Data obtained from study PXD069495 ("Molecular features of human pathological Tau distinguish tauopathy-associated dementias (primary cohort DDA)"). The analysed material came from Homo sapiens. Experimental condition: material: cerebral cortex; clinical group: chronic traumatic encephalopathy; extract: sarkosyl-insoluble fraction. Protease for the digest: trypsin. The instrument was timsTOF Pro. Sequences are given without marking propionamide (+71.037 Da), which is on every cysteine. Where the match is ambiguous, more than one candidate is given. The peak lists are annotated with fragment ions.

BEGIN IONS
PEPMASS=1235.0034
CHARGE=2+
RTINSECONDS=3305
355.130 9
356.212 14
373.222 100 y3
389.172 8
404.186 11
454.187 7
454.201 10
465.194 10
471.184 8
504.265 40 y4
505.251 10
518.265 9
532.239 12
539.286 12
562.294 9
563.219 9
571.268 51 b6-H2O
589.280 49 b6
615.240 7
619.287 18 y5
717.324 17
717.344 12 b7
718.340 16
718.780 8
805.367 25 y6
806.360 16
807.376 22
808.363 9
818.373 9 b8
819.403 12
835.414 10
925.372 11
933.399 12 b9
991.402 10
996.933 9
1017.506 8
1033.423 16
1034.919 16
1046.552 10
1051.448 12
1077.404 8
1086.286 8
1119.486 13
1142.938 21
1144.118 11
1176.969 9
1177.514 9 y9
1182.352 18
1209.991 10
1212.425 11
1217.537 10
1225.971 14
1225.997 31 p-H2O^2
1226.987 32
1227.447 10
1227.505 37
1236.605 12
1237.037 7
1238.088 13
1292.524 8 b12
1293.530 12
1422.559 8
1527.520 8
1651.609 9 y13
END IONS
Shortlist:
1. SVDTSVQTDDEDQDEWDMPTR - highly likely, 90%
Chemical formula: C99H149N27O45S | Calculated monoisotopic mass: 2467.9922 Da | Precursor mass error: +0.0 ppm | Intensity explained: 38% | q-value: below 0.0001 | Protein's organism: Homo sapiens | Order not fixed by the main ion series: S1-V6, D10-D12, Q13-E15, P19-R21